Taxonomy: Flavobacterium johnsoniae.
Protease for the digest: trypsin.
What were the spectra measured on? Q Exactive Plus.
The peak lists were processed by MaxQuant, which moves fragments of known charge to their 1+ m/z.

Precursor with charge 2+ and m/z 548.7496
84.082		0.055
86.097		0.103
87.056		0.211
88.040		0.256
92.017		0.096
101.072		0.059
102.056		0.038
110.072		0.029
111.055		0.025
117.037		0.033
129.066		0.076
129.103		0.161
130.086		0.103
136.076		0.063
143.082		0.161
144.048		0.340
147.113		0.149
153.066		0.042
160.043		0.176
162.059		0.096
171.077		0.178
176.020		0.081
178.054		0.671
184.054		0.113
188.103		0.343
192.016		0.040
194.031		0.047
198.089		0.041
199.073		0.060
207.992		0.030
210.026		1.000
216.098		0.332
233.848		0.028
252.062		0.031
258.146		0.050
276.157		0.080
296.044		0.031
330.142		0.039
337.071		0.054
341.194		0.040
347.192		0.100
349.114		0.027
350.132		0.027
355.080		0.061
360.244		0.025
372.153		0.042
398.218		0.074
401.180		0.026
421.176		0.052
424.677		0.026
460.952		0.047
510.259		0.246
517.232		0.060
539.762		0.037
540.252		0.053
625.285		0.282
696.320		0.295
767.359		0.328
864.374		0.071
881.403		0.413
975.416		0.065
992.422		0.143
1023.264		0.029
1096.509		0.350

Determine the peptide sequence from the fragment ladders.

Precursor: m/z 548.7496; charge: 2+; neutral mass: 1095.485 Da.

y series from the C-terminal end, starting value H2O + H+ (19.018):
y1 147.113: +128.095 = K
y2 276.157: +129.044 = E
y3 347.192: +71.035 = A
y4 510.259: +163.067 = Y
y5 625.285: +115.026 = D
y6 696.320: +71.035 = A
y7 767.359: +71.039 = A
y8 881.403: +114.044 = N
Subtract the last y ion from the whole peptide (MH+): 215.09 = a gap that fits N + T, or Q + S (order open)

We read the b series from the N-terminus, starting from a proton (1.007):
b2 216.098: +215.091 = a gap that fits N + T, or Q + S (order open)
b3 330.142: +114.044 = N
b4 401.180: +71.038 = A

What the steps support is <gap 215.091>NAADYAEK; they leave the rest open.

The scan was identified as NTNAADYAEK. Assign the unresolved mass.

215.091 = NT (calculated 215.091)
Total: 1095.483 Da calculated, 1095.485 Da from the precursor.

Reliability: confident
Fragment ions:
| m/z | ion |
|---|---|
| 84.082 | imm. K-NH3 |
| 87.056 | a1 |
| 88.040 | imm. D |
| 102.056 | imm. E |
| 129.103 | y1-H2O |
| 130.086 | y1-NH3 |
| 136.076 | imm. Y |
| 147.113 | y1 |
| 188.103 | a2 |
| 198.089 | b2-H2O |
| 199.073 | b2-NH3 |
| 216.098 | b2 |
| 258.146 | y2-H2O |
| 276.157 | y2 |
| 330.142 | b3 |
| 347.192 | y3 |
| 372.153 | internal-NAAD |
| 401.180 | b4 |
| 421.176 | internal-AADY |
| 510.259 | y4 |
| 625.285 | y5 |
| 696.320 | y6 |
| 767.359 | y7 |
| 864.374 | y8-NH3 |
| 881.403 | y8 |